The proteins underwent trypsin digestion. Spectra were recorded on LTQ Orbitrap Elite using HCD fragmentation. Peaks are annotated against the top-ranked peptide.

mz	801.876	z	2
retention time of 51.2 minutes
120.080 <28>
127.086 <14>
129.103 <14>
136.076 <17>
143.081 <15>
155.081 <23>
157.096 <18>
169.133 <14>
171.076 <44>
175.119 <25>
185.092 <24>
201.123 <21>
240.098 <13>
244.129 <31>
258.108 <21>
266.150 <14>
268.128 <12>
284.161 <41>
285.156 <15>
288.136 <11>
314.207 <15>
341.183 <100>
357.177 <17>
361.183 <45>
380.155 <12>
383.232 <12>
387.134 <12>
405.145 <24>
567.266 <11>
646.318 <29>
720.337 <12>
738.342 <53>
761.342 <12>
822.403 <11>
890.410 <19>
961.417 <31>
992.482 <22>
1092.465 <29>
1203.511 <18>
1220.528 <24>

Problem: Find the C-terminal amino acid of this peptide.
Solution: Arginine, symbol R.

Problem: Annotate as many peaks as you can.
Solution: [(175.119, "y1 +R"), (361.183, "y3 +GE"), (646.318, "y6 +AVD"), (761.342, "y7 +D"), (961.417, "y9 +AE"), (1092.465, "y10 +M"), (1220.528, "y11 +Q"), (185.092, "b2 +SP"), (284.161, "b3 +V"), (383.232, "b4 +V"), (266.150, "b3-H2O"), (157.096, "a2")]

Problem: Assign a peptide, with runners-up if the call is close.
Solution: SPVVQMAEDAVDGER
Assignment confidence: 0.99

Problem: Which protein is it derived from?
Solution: Complement C3 (C3, P01027), residues 985 to 999.

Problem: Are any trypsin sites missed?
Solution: Count: 0.